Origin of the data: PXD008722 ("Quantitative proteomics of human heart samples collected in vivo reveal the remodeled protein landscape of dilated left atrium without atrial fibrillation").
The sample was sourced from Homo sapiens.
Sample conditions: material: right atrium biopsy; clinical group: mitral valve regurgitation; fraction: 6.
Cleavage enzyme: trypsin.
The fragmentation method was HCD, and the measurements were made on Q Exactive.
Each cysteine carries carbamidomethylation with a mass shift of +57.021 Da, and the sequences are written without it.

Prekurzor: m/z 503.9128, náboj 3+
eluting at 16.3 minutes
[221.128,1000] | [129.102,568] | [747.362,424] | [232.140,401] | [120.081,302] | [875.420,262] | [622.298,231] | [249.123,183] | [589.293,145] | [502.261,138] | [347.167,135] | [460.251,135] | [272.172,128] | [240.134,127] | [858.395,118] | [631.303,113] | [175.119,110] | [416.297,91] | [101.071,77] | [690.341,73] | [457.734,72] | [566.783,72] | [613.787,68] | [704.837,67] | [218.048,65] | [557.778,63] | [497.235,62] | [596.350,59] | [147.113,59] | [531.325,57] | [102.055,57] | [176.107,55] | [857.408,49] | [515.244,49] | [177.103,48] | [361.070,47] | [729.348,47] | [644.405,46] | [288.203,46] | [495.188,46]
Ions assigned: 101.071 Q immonium, 102.055 E immonium, 120.081 F immonium, 175.119 y1, 221.128 a2, 232.140 y2, 249.123 b2, 347.167 y3, 460.251 y4, 502.261 y9^2, 515.244 EEKQ internal, 557.778 y10-18^2, 566.783 y10^2, 589.293 y5, 622.298 y11-18^2, 631.303 y11^2, 690.341 y6, 704.837 y12^2, 729.348 y7-18, 747.362 y7, 857.408 y8-18, 858.395 y8-17, 875.420 y8
Suggested sequence: TFEEKQGTEIDGR, secure, 99%
Precursor error: +3.9 ppm | Intensity explained: 72% | From protein: Nucleolin (NCL, P19338) | Organism: Homo sapiens | Measured neutral mass: 1508.717 Da